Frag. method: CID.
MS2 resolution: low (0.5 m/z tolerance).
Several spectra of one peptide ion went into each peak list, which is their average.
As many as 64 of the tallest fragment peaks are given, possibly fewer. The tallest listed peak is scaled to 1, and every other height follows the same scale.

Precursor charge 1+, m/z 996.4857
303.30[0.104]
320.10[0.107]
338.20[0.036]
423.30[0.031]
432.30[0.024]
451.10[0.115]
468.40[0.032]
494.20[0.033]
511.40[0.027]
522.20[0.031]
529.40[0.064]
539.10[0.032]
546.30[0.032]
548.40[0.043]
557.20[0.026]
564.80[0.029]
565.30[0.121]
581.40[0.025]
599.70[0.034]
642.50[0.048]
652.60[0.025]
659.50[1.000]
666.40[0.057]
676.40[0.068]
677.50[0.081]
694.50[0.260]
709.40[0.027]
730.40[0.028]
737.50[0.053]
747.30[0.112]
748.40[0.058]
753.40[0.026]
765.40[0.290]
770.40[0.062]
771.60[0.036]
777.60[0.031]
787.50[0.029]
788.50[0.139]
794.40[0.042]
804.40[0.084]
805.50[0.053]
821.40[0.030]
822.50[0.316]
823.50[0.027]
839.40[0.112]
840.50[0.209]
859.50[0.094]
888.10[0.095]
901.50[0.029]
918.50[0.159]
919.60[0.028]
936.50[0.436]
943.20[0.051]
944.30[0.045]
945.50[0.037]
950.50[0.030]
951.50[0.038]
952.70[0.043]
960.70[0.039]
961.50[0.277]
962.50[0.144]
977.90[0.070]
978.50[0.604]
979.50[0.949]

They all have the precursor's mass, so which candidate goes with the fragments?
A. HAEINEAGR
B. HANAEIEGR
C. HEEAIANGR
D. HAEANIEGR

HAEINEAGR, candidate A. b and y ions that find a matching peak: 12 for A, 4 for B, 4 for C and 6 for D.

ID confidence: high, 99%
Matched peaks: y3+ = 303.30 | y6+ = 659.50 | y7+ = 788.50 | y8+ = 859.50 | b5+ = 565.30 | b6+ = 694.50 | b7+ = 765.40 | b8+ = 822.50 | b7-H2O+ = 747.30 | b8-H2O+ = 804.40 | prec-H2O+ = 978.50 | prec-NH3+ = 979.50 | b7-H2O+ 13C = 748.40 | b8-H2O+ 13C = 805.50 | b8+ 13C = 823.50